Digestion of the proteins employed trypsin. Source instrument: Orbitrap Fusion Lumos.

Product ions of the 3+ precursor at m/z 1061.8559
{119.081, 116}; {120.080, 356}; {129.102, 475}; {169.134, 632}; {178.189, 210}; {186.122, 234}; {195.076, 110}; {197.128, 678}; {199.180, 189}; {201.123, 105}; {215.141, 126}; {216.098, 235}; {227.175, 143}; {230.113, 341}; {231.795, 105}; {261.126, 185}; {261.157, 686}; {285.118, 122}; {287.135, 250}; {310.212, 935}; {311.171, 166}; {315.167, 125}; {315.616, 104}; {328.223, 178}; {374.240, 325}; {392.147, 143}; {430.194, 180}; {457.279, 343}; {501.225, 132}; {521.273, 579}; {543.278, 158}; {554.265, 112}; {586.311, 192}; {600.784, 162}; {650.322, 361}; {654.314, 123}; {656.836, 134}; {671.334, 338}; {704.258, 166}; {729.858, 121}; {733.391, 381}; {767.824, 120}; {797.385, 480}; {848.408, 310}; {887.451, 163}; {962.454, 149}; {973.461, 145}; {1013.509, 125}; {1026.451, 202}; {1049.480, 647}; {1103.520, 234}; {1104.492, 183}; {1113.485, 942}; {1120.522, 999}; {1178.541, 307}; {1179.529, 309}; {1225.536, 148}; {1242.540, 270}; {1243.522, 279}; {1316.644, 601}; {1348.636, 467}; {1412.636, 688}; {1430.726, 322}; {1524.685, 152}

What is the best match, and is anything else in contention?
GKEDLQTNSFPVLLTQGLESNDFEM[Oxidation]LNK [confident]

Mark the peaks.
261.157 → y2
374.240 → y3
521.273 → y4
650.322 → y5
797.385 → y6
1026.451 → y8
1113.485 → y9
1242.540 → y10
1412.636 → y12
186.122 → b2
315.167 → b3
430.194 → b4
543.278 → b5
671.334 → b6
973.461 → b9
1120.522 → b10
1316.644 → b12
129.102 → y1-H2O
457.279 → y4-CH4SO
733.391 → y6-CH4SO
962.454 → y8-CH4SO
1348.636 → y12-CH4SO
654.314 → b6-NH3
1103.520 → b10-NH3
600.784 → b11-NH3^2+
169.134 → int(PV-CO)
197.128 → int(PV)
199.180 → int(LL-CO)
215.141 → int(LT)
216.098 → int(TN)
227.175 → int(LL)
230.113 → int(QT)
261.126 → int(M[Oxidation]L)
287.135 → int(TQG)
310.212 → int(PVL)
328.223 → int(LLT)
392.147 → int(DFE)
120.080 → imm(F)

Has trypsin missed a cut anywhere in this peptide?
1, namely after K2.